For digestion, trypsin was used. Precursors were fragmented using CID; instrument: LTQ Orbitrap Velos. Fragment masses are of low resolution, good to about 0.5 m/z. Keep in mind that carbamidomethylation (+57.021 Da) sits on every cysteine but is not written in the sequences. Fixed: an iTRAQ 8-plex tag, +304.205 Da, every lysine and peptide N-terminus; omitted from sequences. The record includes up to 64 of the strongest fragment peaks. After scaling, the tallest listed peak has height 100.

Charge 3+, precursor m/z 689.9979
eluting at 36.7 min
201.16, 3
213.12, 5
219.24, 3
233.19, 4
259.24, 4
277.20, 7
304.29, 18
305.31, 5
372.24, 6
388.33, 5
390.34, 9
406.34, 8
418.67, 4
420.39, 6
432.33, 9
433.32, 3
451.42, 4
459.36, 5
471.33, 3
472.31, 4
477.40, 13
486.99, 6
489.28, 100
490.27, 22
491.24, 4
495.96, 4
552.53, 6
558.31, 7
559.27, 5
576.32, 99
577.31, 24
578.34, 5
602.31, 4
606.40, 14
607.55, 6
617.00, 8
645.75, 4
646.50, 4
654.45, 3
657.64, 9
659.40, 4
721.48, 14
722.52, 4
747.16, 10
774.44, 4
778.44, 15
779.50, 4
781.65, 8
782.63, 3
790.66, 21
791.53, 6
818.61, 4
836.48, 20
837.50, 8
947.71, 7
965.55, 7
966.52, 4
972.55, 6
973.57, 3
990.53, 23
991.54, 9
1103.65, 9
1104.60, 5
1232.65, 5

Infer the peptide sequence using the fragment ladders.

The precursor has m/z 689.9979 and charge 3+, which gives a neutral mass of 2066.972 Da.

The y ladder begins at 19.018 (water plus a proton) and is read from the C-terminus:
y2 304.29: +285.27 = a mass that would fit E + R, or V + W
y3 432.33: +128.04 = Q
y4 489.28: +56.95 = G
y5 576.32: +87.04 = S
y7 836.48: +260.16 = a mass that would fit E + M, or F + L/I, or L/I + M(+15.99), or P + Y
y8 965.55: +129.07 = E
From the final y ion to the full peptide (MH+): 1102.43 = unidentified residues

b ions read from the N-terminal end; the starting point is a proton (1.007):
b1 406.34: +405.33 = T with the terminal +304.21
b2 477.40: +71.06 = A
b3 606.40: +129.00 = E
b4 721.48: +115.08 = D
b5 778.44: +56.96 = G
b7 990.53: +212.09 = a mass that would fit D + P, or L/I + V
b8 1103.65: +113.12 = L/I
b9 1232.65: +129.00 = E

From these steps alone: TAEDG[212.09 Da]LE[260.16 Da]SGQ[285.27 Da]. Read L as L or I.

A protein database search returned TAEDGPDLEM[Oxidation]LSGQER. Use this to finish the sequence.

The gap of 212.09 is PD, calculated 212.080.
The gap of 260.16 is M[Oxidation]L, calculated 260.119.
The gap of 285.27 is ER, calculated 285.144.
Total: 2066.973 Da calculated, 2066.972 Da from the precursor.

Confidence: 0.99
Interpreted peaks: 304.29 (y2+), 432.33 (y3+), 489.28 (y4+), 576.32 (y5+), 836.48 (y7+), 965.55 (y8+), 406.34 (b1+), 477.40 (b2+), 606.40 (b3+), 721.48 (b4+), 778.44 (b5+), 990.53 (b7+), 1103.65 (b8+), 552.53 (b8++), 1232.65 (b9+), 617.00 (b9++), 747.16 (b11++), 790.66 (b12++), 947.71 (b15++), 471.33 (y4-H2O+), 472.31 (y4-NH3+), 558.31 (y5-H2O+), 459.36 (b2-H2O+), 972.55 (b7-H2O+), 433.32 (y3+ isotope), 490.27 (y4+ isotope), 577.31 (y5+ isotope), 607.55 (b3+ isotope), 722.52 (b4+ isotope), 779.50 (b5+ isotope), 837.50 (y7+ isotope), 966.52 (y8+ isotope), 973.57 (b7-H2O+ isotope), 991.54 (b7+ isotope), 1104.60 (b8+ isotope)